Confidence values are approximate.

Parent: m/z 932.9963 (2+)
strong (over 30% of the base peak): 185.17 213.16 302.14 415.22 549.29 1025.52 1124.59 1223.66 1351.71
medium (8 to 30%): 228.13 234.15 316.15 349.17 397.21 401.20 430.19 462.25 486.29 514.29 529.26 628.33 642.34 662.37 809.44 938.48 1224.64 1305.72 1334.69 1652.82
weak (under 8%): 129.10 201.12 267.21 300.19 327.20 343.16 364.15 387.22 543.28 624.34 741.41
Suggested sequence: VLSDVQVVSEFISLDSK (confidence 0.99)
Mods: none
Calculated mass: 1863.9830 Da
Error: -2.6 ppm
Share of listed intensity explained: 87%
Backbone bonds with an ion: 14 of 16
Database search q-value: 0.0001
Protein match: DNA polymerase sliding clamp (pcn, A0A060HU81)
Location: 144-160
Species: Nitrososphaera viennensis
Residues whose order the peaks leave open: V1-L2, S16-K17
Identified fragments: 1124.59 [y10], 1025.52 [y9], 185.17 [a2], 1351.71 [y12], 415.22 [b4], 213.16 [b2], 549.29 [y5], 1223.66 [y11], 302.14 [int. SDV], 809.44 [y7], 234.15 [y2], 642.34 [b6], 228.13 [int. VQ], 316.15 [int. LSD], 430.19 [int. SDVQ], 1334.69 [y12-NH3], 462.25 [y4], 486.29 [a5], 397.21 [b4-H2O], 1652.82 [y15], 662.37 [y6], 514.29 [b5], 938.48 [y8], 349.17 [y3], 624.34 [b6-H2O], 741.41 [b7], 387.22 [a4], 300.19 [b3], 327.20 [int. VQV], 129.10 [y1-H2O], 343.16 [int. DVQ], 201.12 [int. LS], 364.15 [int. SEF]

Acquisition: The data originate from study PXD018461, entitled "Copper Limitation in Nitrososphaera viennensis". Taxon: Nitrososphaera viennensis EN76. Conditions of this sample: strain: EN76; material: cells; treatment: copper limitation (TETA chelator); time: 13 days; extract: TRIzol protein extract. The digestion used trypsin. The instrument used was Q Exactive Plus. Multiply charged fragments may be listed at their singly charged m/z, since the data were charge-deconvoluted.